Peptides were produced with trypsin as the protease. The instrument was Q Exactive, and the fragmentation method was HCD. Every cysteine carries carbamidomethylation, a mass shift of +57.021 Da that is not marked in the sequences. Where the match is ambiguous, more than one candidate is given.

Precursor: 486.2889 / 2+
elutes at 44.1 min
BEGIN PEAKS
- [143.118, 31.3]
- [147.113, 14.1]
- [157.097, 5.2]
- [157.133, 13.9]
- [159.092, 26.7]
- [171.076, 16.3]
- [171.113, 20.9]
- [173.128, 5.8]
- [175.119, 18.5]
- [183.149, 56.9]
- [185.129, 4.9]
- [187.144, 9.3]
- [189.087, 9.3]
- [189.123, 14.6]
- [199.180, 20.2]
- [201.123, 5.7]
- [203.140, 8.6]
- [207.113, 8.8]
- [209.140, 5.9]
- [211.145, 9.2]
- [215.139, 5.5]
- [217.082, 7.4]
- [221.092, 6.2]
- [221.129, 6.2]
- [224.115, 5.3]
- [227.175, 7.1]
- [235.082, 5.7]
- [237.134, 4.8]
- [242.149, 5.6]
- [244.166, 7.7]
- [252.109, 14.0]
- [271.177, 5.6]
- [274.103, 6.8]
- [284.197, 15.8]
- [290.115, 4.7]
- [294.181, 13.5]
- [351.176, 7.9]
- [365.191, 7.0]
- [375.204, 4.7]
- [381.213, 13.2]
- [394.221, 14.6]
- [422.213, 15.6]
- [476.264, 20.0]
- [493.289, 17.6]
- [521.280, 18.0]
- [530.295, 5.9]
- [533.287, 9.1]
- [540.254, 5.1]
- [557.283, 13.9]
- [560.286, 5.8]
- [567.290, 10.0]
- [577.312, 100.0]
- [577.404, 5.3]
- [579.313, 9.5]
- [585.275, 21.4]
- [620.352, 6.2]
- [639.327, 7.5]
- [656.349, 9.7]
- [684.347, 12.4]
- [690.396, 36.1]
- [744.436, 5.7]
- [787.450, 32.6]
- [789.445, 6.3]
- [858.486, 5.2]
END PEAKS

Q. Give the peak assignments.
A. y1 +R 175.119 | y4 +GML 476.264 | y5 +T 577.312 | y6 +I 690.396 | y7 +P 787.450 | y8 +A 858.486 | b2 +IA 185.129 | y2-17 271.177 | y5-17 560.286 | a2 157.133 | internal TGM 290.115

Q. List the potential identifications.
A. IAPITGMLR - 99%

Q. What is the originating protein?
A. Cytochrome c oxidase subunit 9, mitochondrial (MMYC01_202652, A0A175WCQ1), residues 3 to 11.